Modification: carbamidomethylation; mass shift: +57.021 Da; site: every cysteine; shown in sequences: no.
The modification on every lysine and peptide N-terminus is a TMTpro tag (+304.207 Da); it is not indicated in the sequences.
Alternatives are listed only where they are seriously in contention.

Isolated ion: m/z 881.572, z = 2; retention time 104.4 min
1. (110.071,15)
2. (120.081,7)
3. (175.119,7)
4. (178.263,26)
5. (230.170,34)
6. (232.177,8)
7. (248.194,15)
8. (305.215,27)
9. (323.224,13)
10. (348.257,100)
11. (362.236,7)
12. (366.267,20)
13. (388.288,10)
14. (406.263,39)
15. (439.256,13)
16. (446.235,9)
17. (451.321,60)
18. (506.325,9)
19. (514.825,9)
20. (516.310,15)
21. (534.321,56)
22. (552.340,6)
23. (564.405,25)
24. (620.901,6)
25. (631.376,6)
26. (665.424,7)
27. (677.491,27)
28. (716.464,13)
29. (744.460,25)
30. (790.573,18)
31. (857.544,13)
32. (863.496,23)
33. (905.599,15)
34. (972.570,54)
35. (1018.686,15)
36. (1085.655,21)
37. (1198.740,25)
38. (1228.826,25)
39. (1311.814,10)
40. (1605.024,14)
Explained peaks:
mz,ion
451.321,y1 +K
564.405,y2 +L
677.491,y3 +L
790.573,y4 +I
905.599,y5 +D
1018.686,y6 +L
1228.826,y8 +PI
406.263,b1 +T
534.321,b2 +Q
631.376,b3 +P
744.460,b4 +I
857.544,b5 +L
972.570,b6 +D
1085.655,b7 +I
1198.740,b8 +L
1311.814,b9 +L
516.310,b2-H2O
506.325,a2
716.464,a4
439.256,int. PILD
552.340,int. PILDI
665.424,int. PILDIL
305.215,cleaved tag
Peptide matches:
* TQPILDILLK	99%
Elemental formula: C70[13C]14H146N14[15N]4O21
Bond coverage: 9 of 9
Order taken from the database: none

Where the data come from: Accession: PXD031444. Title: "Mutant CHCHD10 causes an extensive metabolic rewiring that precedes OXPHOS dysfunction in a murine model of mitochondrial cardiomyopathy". The biological material was derived from Mus musculus. The sample: material: heart. Cleaved with trypsin. Fragmentation by HCD; spectra measured on Orbitrap Fusion Lumos.